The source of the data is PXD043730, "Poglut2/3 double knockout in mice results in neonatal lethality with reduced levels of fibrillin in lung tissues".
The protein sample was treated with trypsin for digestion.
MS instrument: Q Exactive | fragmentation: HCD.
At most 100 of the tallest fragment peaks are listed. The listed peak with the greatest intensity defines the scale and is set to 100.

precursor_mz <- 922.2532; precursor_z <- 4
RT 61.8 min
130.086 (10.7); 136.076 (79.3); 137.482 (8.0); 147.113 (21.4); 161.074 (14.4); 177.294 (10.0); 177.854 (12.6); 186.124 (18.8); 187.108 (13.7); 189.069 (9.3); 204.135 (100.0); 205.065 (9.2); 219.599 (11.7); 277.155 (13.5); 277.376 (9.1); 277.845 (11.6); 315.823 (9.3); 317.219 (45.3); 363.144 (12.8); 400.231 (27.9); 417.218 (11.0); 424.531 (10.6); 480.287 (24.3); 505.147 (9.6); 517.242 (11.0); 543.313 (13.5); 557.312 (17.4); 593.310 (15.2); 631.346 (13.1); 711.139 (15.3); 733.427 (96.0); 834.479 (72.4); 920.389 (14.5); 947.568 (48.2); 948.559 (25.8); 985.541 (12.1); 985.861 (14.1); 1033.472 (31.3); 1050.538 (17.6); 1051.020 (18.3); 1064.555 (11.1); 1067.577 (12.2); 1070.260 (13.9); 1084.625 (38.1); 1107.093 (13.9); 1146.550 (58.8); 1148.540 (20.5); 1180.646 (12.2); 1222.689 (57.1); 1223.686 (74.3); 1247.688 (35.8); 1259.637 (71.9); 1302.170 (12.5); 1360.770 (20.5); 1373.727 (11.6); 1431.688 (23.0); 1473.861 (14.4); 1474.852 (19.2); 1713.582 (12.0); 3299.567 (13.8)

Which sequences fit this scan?
GMTSEERELLIGDKNALQNIILYHLTPGVYIGK - 0.99

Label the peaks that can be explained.
y1-NH3 130.086, immonium Y 136.076, y1 147.113, a2 161.074, y2-H2O 186.124, y2-NH3 187.108, b2 189.069, y2 204.135, int. LY 277.155, y3 317.219, int. PGVY 417.218, y4 480.287, b9^2+ 517.242, y7 733.427, y8 834.479, b8 920.389, y9 947.568, b9 1033.472, b19^2+ 1050.538, y10-NH3 1067.577, y10 1084.625, b20^2+ 1107.093, b10 1146.550, b32^3+ 1180.646, y11 1247.688, b11 1259.637, y12 1360.770, b13 1431.688, y13 1473.861, y13 13C 1474.852

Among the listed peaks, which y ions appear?
y1, y2, y3, y4, y7, y8, y9, y10, y11, y12 and y13.

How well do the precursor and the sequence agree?
The error is +7.8 ppm relative to the theoretical m/z of 922.2460.